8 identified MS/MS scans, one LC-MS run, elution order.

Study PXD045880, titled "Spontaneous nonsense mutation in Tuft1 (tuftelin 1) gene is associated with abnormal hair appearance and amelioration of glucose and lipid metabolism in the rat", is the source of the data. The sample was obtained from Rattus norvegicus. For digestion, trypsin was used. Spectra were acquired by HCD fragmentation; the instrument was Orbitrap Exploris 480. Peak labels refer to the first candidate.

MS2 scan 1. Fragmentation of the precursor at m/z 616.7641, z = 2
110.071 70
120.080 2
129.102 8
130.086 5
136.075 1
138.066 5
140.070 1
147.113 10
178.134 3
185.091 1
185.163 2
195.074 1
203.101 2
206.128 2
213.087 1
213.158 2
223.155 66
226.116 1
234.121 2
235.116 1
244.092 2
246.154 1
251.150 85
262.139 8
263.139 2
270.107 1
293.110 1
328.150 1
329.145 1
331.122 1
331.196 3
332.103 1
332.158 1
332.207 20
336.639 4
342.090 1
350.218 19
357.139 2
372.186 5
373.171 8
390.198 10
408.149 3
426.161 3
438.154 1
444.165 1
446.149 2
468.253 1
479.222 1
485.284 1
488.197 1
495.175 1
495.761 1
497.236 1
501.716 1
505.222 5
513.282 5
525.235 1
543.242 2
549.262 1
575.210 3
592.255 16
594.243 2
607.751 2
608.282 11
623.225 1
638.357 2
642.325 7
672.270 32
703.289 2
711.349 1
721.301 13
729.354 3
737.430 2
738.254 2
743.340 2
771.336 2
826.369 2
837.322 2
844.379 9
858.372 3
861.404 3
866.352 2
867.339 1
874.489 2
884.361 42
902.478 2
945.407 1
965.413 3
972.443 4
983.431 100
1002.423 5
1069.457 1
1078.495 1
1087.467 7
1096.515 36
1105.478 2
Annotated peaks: imm. H (110.071); a2 (203.101); b2-H2O (213.087); b3-H2O (270.107); y5++ (336.639); b4-H2O (357.139); y3 (438.154); b5-H2O (444.165); y9++ (501.716); b6-H2O (543.242); y4 (575.210); parent-H2O++ (607.751); y5 (672.270); y6 (771.336); y7 (858.372); y8 (945.407); y9 (1002.423)
Proposed peptide: ETGSSVPHNC(+45.99)R (prob. 0.99)
Elemental formula: C47H77N17O18S2; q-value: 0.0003; Protein match: Ribonuclease 4 (Rnase4, O55004); Organism: Rattus norvegicus; Observed mass: 1231.514 Da; Residues whose order the peaks leave open: E1-T2, N9-R11

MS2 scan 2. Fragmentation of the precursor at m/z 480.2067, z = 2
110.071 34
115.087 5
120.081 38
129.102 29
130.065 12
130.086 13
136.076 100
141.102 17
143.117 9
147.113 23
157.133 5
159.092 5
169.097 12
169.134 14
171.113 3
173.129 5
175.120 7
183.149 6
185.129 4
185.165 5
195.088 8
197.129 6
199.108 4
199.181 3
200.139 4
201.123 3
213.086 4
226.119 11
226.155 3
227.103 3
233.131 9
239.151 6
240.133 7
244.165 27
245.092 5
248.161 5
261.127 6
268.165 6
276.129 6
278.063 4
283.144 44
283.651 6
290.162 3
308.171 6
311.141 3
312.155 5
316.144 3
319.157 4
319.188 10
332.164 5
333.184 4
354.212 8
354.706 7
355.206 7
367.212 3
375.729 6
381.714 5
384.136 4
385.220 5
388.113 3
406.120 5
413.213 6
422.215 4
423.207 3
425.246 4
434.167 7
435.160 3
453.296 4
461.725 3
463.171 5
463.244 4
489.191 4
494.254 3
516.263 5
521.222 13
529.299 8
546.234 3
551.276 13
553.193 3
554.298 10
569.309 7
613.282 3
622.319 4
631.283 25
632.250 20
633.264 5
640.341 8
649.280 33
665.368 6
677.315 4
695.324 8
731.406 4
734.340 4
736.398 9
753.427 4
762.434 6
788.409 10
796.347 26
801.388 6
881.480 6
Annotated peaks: imm. F (120.081); y1-H2O (129.102); y1-NH3 (130.086); imm. Y (136.076); y1 (147.113); y2-H2O (226.155); y2 (244.165); a2 (283.144); b2 (311.141); y3-H2O (354.212); internal QC(+45.99)Q (406.120); y4 (521.222); internal FQC(+45.99)Q (553.193); y5-NH3 (632.250); y5 (649.280); y6 (796.347)
Proposed peptide: YFQC(+45.99)QPK (prob. 0.90)
Elemental formula: C43H62N10O11S2; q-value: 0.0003; Observed mass: 958.399 Da; Residues whose order the peaks leave open: C4-Q5

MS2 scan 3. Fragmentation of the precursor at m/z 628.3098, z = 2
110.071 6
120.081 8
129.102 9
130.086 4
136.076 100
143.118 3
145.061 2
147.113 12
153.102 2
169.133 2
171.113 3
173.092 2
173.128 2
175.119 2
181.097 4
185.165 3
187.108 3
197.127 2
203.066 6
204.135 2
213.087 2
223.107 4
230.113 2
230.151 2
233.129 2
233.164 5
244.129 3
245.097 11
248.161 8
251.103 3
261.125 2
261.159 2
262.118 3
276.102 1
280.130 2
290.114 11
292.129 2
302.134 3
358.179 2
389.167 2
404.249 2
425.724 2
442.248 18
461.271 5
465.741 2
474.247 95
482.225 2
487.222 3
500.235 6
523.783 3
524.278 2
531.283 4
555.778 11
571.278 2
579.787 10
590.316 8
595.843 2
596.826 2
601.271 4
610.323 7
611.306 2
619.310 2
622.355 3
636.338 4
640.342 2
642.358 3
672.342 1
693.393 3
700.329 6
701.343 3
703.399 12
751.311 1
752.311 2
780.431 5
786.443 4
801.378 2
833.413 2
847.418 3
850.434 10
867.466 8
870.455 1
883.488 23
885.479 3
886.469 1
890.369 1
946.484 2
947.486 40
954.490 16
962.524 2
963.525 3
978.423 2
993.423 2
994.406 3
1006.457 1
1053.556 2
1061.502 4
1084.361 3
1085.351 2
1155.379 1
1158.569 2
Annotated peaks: imm. F (120.081); y1-H2O (129.102); y1-NH3 (130.086); y1 (147.113); b2 (203.066); b3 (302.134); b4 (389.167); y4 (404.249); parent-H2O++ (619.310); y6 (622.355); y7 (693.393); y8 (780.431); y9-NH3 (850.434); y10 (954.490); y11 (1053.556)
Proposed peptide: SDVSSSAFAASVK (prob. 0.90)
Elemental formula: C53H86N14O21; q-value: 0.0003; Protein match: Huntingtin (Htt, P51111); Organism: Rattus norvegicus; Observed mass: 1254.605 Da; Residues whose order the peaks leave open: S1-D2, F8-A9, A10-V12
Probable co-eluting peptide: GSYPM(+15.99)IENVTK/2 at m/z 627.81, with b2 (145.061); y2 (248.161); y4 (461.271); y5 (590.316); y6 (703.399); y8 (947.486)

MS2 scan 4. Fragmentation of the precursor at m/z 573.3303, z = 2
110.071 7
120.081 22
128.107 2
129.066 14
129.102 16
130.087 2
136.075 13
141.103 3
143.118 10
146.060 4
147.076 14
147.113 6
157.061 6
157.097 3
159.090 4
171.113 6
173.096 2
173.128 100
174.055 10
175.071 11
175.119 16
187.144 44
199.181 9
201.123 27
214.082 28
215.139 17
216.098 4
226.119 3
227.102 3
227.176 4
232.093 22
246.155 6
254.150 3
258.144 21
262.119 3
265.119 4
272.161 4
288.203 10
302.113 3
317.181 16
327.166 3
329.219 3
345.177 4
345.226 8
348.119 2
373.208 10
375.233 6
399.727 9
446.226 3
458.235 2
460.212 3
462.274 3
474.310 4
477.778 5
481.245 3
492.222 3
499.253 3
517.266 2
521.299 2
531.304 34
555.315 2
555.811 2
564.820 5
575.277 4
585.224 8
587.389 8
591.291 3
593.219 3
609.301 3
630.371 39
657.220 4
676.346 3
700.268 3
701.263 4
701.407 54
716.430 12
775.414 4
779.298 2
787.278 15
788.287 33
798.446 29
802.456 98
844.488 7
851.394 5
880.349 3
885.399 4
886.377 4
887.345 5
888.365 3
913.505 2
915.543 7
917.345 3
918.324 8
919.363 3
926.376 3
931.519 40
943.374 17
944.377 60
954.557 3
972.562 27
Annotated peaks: y1 (175.119); a2 (187.144); b2 (215.139); y2 (288.203); y3 (375.233); parent-NH3++ (564.820); y5 (587.389); y6 (716.430); y7 (844.488); y8-H2O (913.505); y8 (931.519)
Proposed peptide: TLSQELVSLR (prob. 0.90)
Elemental formula: C49H88N14O17; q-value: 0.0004; Protein match: Microtubule-associated tumor suppressor 1 homolog (Mtus1, Q6IMY1); Organism: Rattus norvegicus; Observed mass: 1144.646 Da; Residues whose order the peaks leave open: T1-L2, L6-V7
Probable co-eluting peptide: SSGLTAVWVAR/2 at m/z 573.82, with b2 (175.071); b3 (232.093); y2 (246.155); b4 (345.177); y3 (345.226); b5 (446.226); y4 (531.304); y5 (630.371); y6 (701.407); y7 (802.456); y8 (915.543); y9 (972.562)

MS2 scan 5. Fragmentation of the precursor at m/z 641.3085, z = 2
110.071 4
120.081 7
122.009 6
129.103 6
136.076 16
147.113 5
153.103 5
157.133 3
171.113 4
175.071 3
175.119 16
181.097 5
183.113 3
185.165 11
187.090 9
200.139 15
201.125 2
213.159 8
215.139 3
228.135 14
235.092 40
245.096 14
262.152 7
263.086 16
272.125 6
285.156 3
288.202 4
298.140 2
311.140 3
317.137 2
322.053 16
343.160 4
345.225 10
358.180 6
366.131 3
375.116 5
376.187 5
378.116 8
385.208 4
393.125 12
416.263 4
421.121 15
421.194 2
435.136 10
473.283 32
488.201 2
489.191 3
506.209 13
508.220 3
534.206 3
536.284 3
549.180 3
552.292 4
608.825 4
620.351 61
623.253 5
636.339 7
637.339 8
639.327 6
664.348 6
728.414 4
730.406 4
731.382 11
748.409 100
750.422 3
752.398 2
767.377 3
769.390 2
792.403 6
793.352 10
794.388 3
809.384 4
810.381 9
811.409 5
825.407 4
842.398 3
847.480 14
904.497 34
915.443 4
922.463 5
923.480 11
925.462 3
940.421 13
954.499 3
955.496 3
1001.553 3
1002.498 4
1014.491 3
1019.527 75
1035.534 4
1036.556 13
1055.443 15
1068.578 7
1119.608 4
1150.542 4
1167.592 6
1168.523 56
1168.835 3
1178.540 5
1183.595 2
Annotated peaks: imm. F (120.081); internal GI (171.113); y1 (175.119); internal VQ-CO (200.139); internal VQ (228.135); a2 (235.092); b2 (263.086); internal DGV (272.125); internal GVQ (285.156); y2 (288.202); internal C(+45.99)DG (322.053); y3 (345.225); b3 (378.116); y4 (416.263); internal C(+45.99)DGV (421.121); b4 (435.136); y5 (473.283); a5 (506.209); b5 (534.206); y6 (620.351); y7-NH3 (731.382); y7 (748.409); y8 (847.480); y9 (904.497); y10-NH3 (1002.498); y10 (1019.527); y11 (1168.523)
Proposed peptide: IC(+45.99)DGVQFGAGIR (prob. 0.99)
Elemental formula: C54H88N16O16S2; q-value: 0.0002; Protein match: Sorting and assembly machinery component 50 homolog (Samm50, Q6AXV4); Organism: Rattus norvegicus; Observed mass: 1280.602 Da; Residues whose order the peaks leave open: none

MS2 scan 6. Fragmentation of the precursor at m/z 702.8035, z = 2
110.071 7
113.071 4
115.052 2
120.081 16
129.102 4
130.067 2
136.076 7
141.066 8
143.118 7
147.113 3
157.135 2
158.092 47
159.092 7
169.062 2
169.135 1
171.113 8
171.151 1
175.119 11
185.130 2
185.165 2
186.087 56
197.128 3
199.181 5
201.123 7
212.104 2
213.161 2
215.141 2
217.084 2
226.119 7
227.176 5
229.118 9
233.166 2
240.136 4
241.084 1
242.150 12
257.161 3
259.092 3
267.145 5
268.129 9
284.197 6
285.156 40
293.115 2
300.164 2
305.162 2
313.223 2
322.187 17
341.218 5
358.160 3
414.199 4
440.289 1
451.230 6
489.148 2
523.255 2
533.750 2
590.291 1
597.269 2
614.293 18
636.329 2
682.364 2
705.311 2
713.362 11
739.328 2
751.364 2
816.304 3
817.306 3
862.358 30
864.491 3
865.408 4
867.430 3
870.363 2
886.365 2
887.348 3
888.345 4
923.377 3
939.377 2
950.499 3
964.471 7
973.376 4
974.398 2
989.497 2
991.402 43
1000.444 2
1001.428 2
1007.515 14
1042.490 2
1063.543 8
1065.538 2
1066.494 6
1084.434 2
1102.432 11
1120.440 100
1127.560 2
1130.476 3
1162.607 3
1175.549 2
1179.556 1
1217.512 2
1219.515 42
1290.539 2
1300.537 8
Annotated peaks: imm. F (120.081); imm. Y (136.076); internal AV-CO (143.118); a2 (158.092); b2-NH3 (169.062); internal AV (171.113); y1 (175.119); b2 (186.087); internal VE-CO (201.123); internal VE (229.118); internal EE-H2O (241.084); a3 (257.161); internal EE (259.092); b3-H2O (267.145); b3-NH3 (268.129); b3 (285.156); internal YE (293.115); y2-NH3 (305.162); y2 (322.187); internal VEE (358.160); b4 (414.199); y3 (451.230); y4-NH3 (597.269); y4 (614.293); y5 (713.362); y6 (862.358); y7 (991.402); y8-H2O (1102.432); y8 (1120.440); y9 (1219.515); y10 (1290.539)
Proposed peptide: NAVEEC(+45.99)VYEFR (prob. 0.99)
Elemental formula: C60H89N15O20S2; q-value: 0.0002; Protein match: Heat shock protein 105 kDa (Hsph1, Q66HA8); Organism: Rattus norvegicus; Observed mass: 1403.592 Da; Residues whose order the peaks leave open: none

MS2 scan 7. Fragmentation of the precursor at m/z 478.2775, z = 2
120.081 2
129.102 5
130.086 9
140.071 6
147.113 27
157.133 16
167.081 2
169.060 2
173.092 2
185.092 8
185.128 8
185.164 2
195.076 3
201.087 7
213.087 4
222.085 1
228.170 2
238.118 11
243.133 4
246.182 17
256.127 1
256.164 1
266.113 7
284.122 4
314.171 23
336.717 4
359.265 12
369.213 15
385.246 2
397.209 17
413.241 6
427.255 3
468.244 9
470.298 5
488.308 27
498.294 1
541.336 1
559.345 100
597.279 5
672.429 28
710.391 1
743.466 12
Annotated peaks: y1-H2O (129.102); y1-NH3 (130.086); y1 (147.113); internal AL-CO (157.133); internal TA (173.092); a2 (185.092); internal AL (185.128); b2-H2O (195.076); internal AE (201.087); b2 (213.087); y2-H2O (228.170); internal EL (243.133); y2 (246.182); a3 (256.127); internal ALA (256.164); b3-H2O (266.113); b3 (284.122); internal LAE (314.171); y6++ (336.717); y3 (359.265); a4 (369.213); b4 (397.209); internal AELV (413.241); internal LAEL (427.255); b5 (468.244); y4-H2O (470.298); y4 (488.308); y5-H2O (541.336); y5 (559.345); y6 (672.429); y7 (743.466)
Proposed peptide: (-17.03)-QTALAELVK (prob. 0.99)
Elemental formula: C43H74N10O14; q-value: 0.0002; Protein match: Albumin (Alb, P02770); Organism: Rattus norvegicus; Observed mass: 954.540 Da; Residues whose order the peaks leave open: Q1-T2

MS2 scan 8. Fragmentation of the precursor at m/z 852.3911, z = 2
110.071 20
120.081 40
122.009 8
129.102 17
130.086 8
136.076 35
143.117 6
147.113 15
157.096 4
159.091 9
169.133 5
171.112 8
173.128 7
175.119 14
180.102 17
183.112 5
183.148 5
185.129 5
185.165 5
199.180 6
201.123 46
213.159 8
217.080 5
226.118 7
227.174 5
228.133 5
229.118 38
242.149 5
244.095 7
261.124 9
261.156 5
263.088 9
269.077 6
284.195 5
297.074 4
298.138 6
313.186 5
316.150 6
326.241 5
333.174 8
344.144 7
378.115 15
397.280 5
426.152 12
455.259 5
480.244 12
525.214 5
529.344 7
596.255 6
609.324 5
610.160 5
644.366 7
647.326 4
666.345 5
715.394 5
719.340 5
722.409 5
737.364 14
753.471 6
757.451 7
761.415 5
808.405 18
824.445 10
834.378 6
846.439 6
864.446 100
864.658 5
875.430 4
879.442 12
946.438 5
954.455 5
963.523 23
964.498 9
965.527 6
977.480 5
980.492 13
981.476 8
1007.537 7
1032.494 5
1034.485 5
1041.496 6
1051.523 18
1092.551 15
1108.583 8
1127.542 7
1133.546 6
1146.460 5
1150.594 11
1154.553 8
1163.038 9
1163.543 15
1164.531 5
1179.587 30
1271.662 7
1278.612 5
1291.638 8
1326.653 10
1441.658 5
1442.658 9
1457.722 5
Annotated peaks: imm. F (120.081); y1-H2O (129.102); y1-NH3 (130.086); y1 (147.113); a2 (201.123); b2 (229.118); y3-NH3 (316.150); y3 (333.174); b3 (378.115); y4 (480.244); y6 (666.345); y8-H2O (846.439); y8 (864.446); y10 (1092.551); y11 (1179.587); y12 (1326.653)
Proposed peptide: IDC(+45.99)FSEVPTSVFGEK (prob. 0.99)
Elemental formula: C75H114N16O25S2; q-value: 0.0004; Protein match: Nucleolar protein 56 (Nop56, F7FCF9); Organism: Rattus norvegicus; Observed mass: 1702.768 Da; Residues whose order the peaks leave open: I1-D2, E6-V7, P8-T9, S10-V11, G13-E14